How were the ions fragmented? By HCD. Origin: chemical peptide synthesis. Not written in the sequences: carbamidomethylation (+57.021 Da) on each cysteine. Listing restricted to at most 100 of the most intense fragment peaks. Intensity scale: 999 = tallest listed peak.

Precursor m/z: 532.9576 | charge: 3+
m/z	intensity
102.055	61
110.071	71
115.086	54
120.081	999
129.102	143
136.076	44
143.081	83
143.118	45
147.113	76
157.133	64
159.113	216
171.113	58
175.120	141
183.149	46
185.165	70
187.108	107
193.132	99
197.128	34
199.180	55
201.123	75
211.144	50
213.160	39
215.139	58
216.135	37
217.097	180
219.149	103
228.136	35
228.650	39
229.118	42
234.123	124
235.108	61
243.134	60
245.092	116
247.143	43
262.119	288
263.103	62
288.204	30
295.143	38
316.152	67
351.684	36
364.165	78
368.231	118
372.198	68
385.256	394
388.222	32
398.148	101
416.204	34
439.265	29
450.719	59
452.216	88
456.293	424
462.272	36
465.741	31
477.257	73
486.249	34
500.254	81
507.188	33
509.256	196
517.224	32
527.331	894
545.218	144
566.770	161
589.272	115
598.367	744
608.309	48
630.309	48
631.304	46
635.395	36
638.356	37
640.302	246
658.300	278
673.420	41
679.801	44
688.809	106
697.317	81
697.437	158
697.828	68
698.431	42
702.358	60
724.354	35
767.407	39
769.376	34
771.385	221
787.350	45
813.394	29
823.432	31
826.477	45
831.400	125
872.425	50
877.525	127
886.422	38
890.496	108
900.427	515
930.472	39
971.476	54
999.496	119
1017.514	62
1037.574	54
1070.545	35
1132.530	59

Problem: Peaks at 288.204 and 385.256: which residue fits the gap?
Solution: Between the peaks lies a gap of 97.052, matching proline (P), for which the residue mass is 97.053.

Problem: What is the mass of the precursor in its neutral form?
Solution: 1595.851 Da, which is the difference m/z − 1.00728 multiplied by 3.

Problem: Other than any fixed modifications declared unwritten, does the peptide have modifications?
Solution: Negative.

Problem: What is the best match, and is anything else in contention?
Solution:
- MEHFLLEVAAAPLR | secure, 99%

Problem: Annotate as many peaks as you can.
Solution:
immonium E 102.055
immonium H 110.071
internal AA-CO 115.086
immonium F 120.081
internal AA 143.081
internal VA-CO 143.118
internal VA 171.113
y1 175.120
internal PL-CO 183.149
y3++ 193.132
internal EV-CO 201.123
internal PL 211.144
internal LE-CO 215.139
y4++ 228.650
internal EV 229.118
internal LE 243.134
y2 288.204
y3-NH3 368.231
y3 385.256
b3 398.148
y4-NH3 439.265
b7++ 450.719
y4 456.293
b8++ 500.254
a4 517.224
y5 527.331
b4 545.218
y6 598.367
a5 630.309
b5 658.300
y7 697.437
b6 771.385
y8 826.477
b7 900.427
b8 999.496
b9 1070.545

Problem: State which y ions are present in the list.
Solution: y1, y2, y3, y4, y5, y6, y7 and y8.

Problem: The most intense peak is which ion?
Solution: The peak at m/z 120.081 comes from immonium F, that is, the immonium ion of phenylalanine.

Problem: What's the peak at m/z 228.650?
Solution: m/z 228.650 is identified as y4++, representing the last 4 residues (APLR), charge 2+.